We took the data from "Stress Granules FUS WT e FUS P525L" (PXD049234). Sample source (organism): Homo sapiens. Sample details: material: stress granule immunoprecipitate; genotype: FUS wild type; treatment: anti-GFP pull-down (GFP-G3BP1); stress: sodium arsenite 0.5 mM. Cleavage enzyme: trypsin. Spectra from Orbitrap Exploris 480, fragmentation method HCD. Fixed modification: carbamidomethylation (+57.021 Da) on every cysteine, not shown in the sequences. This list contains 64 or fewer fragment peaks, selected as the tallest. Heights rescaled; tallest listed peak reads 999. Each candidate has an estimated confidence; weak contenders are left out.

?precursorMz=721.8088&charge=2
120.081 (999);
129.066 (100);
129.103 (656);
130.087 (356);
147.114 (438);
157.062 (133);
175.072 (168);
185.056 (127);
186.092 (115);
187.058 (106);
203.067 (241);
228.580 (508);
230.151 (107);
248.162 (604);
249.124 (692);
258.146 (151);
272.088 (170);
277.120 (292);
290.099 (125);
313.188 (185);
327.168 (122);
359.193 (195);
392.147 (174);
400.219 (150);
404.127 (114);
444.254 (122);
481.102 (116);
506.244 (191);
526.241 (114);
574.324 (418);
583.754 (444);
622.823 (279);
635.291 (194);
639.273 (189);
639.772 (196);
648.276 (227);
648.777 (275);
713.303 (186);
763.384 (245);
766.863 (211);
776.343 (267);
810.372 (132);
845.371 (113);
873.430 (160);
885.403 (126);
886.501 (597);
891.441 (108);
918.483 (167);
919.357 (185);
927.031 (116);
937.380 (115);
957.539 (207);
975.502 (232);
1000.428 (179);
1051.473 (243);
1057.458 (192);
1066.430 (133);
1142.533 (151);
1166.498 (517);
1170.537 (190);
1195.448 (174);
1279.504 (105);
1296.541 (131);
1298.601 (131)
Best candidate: FEDCQKEEETK
Certainty: 99%
Competing matches: none
Calculated mass: 1441.6031 Da
Error: -0.1 ppm
Share of listed intensity explained: 58%
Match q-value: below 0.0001
Source protein: Centriolin (CNTRL, Q7Z7A1)
Residues: 1915-1925
Precursor neutral mass: 1441.603 Da
Order not shown by the fragments: none
Peaks accounted for: 120.081 F immonium, 129.103 y1-18, 130.087 y1-17, 147.114 y1, 230.151 y2-18, 248.162 y2, 249.124 a2, 258.146 internal KE, 277.120 b2, 359.193 y3-18, 392.147 b3, 404.127 internal DCQ, 506.244 y4, 526.241 y8^2, 583.754 y9^2, 635.291 y5, 639.273 y10-18^2, 639.772 y10-17^2, 648.276 y10^2, 648.777 y10^2+i, 713.303 p-17^2, 763.384 y6, 873.430 y7-18, 891.441 y7, 919.357 b7-18, 937.380 b7, 1051.473 y8, 1066.430 b8, 1166.498 y9, 1195.448 b9, 1279.504 b10-17